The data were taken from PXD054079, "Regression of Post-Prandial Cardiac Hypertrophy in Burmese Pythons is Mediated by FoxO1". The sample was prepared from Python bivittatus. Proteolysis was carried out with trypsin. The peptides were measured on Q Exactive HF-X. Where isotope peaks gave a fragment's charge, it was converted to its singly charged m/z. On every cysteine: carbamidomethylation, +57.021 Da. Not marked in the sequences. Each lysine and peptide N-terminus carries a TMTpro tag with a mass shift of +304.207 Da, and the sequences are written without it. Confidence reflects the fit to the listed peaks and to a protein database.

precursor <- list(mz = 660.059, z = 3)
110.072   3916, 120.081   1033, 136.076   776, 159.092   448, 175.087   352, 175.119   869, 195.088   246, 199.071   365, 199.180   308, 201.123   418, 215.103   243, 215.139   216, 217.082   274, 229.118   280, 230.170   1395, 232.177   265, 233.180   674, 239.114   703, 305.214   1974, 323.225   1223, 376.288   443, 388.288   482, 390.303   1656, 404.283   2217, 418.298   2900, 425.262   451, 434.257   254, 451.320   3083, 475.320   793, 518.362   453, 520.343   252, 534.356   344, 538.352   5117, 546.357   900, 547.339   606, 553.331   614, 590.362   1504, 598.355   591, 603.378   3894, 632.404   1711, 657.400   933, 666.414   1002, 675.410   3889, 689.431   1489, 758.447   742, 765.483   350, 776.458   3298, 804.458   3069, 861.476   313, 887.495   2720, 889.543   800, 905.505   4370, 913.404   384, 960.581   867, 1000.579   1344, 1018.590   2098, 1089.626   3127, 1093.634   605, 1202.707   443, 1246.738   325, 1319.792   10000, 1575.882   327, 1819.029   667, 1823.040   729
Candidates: {"VWVDTLAITHSK": "99%"}
PTMs: only the fixed ones | Theoretical neutral mass: 1977.1544 Da | Bonds covered: 11 of 11 | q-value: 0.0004 | Species: Python bivittatus | Neutral mass: 1977.155 Da
Fragment assignments: 110.072 is imm. H | 159.092 is imm. W | 199.071 is internal-DT-H2O | 215.103 is internal-VD | 215.139 is internal-TL | 217.082 is internal-DT | 239.114 is internal-TH | 305.214 is tag ion | 376.288 is a1 | 404.283 is b1 | 451.320 is y1 | 520.343 is y2-H2O | 538.352 is y2 | 590.362 is b2 | 657.400 is y3-H2O | 675.410 is y3 | 689.431 is b3 | 758.447 is y4-H2O | 776.458 is y4 | 804.458 is b4 | 887.495 is b5-H2O | 889.543 is y5 | 905.505 is b5 | 960.581 is y6 | 1000.579 is b6-H2O | 1018.590 is b6 | 1089.626 is b7 | 1202.707 is b8